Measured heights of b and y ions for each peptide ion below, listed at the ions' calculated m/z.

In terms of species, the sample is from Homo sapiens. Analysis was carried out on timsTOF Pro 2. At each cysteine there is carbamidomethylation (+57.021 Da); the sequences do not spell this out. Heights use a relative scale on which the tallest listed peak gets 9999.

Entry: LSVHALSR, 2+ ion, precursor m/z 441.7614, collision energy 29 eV
375.2350 → 3427 = y3
437.2507 → 3750 = b4
446.2722 → 4636 = y4
508.2878 → 846 = b5
583.3311 → 9999 = y5
682.3995 → 887 = y6
769.4315 → 2903 = y7

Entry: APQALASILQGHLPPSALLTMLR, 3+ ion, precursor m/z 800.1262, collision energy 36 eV
297.1557 → 2893 = b3
368.1928 → 2868 = b4
419.2435 → 2583 = y3
481.2769 → 9999 = b5
549.8206 → 2688 = y10 2+
552.3140 → 3359 = b6
594.3302 → 5117 = b12 2+
633.3752 → 1240 = y5
639.3461 → 1525 = b7
650.8723 → 2946 = b13 2+
674.8921 → 1911 = y12 2+
699.3986 → 1085 = b14 2+
703.4028 → 1421 = y13 2+
752.4301 → 2558 = b8
767.4321 → 3308 = y14 2+
791.4410 → 2455 = b16 2+
823.9742 → 2610 = y15 2+
826.9596 → 1654 = b17 2+
865.5142 → 956 = b9
880.5162 → 1860 = y16 2+
883.5016 → 1291 = b18 2+
904.5284 → 930 = y8
924.0322 → 2971 = y17 2+
959.5508 → 2531 = y18 2+
990.5675 → 2455 = b20 2+
993.5728 → 1550 = b10
1001.5812 → 1525 = y9
1016.0928 → 2558 = y19 2+
1050.5942 → 3178 = b11
1051.6113 → 7675 = y20 2+
1098.6340 → 1860 = y10
1115.6406 → 2170 = y21 2+
1187.6531 → 233 = b12
1211.7180 → 517 = y11
1300.7372 → 2015 = b13

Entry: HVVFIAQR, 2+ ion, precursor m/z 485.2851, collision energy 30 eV
237.1346 → 3352 = b2
336.2030 → 2766 = b3
374.2146 → 1760 = y3
483.2714 → 3686 = b4
487.2987 → 1481 = y4
596.3555 → 838 = b5
634.3671 → 1927 = y5
667.3926 → 1396 = b6
733.4355 → 9999 = y6
832.5040 → 2654 = y7

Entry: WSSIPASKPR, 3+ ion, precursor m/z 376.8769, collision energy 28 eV
272.1717 → 1233 = y2
328.1979 → 7489 = y6 2+
400.2667 → 3833 = y3
487.2987 → 7797 = y4
558.3358 → 9252 = y5
655.3886 → 9999 = y6
768.4727 → 4008 = y7
954.5043 → 396 = b9

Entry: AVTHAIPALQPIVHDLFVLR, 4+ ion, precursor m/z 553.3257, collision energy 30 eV
450.2585 → 3198 = y7 2+
480.2565 → 6103 = b5
499.7927 → 9999 = y8 2+
534.3398 → 2093 = y4
556.3348 → 3430 = y9 2+
593.3406 → 4069 = b6
604.8611 → 8544 = y10 2+
647.4239 → 3952 = y5
656.3928 → 523 = b13 2+
690.3933 → 2673 = b7
760.9510 → 523 = y13 2+
761.4305 → 6103 = b8
762.4509 → 7094 = y6
874.5145 → 2849 = b9
899.5098 → 4301 = y7
970.0674 → 523 = y17 2+
998.5782 → 3198 = y8
1208.7150 → 2966 = y10